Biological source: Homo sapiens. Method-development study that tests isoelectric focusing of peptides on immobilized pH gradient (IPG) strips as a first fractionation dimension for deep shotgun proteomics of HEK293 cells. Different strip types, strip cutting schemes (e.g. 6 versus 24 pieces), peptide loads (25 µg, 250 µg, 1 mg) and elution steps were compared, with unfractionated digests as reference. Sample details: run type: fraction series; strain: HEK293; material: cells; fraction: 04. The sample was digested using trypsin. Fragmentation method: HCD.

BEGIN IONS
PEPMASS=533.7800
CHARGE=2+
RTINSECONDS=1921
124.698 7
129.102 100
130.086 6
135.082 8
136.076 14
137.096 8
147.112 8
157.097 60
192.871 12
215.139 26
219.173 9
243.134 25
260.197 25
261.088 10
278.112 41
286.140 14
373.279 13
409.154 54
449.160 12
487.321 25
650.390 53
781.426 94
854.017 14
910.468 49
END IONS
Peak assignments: 129.102 -> a1 | 130.086 -> y1-NH3 | 136.076 -> Imm-Y | 147.112 -> y1 | 157.097 -> b1 | 260.197 -> y2 | 261.088 -> int EM | 278.112 -> int YN | 286.140 -> b2 | 373.279 -> y3 | 409.154 -> int MYN | 487.321 -> y4 | 650.390 -> y5 | 781.426 -> y6 | 910.468 -> y7
Best hit: [Carbamyl]-LEMYNILK
Probability: 0.90
Other candidates: none found
Modified residues: carbamylation on the N-terminus
Formula: C48H79N11O14S
Calculated monoisotopic mass: 1065.5529 Da
Mass error: -7.0 ppm
Bond coverage: 7 of 7
From protein: Threonine--tRNA ligase 1, cytoplasmic (TARS1, P26639)
Position in protein: 58-65
Species: Homo sapiens
Measured neutral mass: 1065.545 Da
Order not fixed by the main ion series: none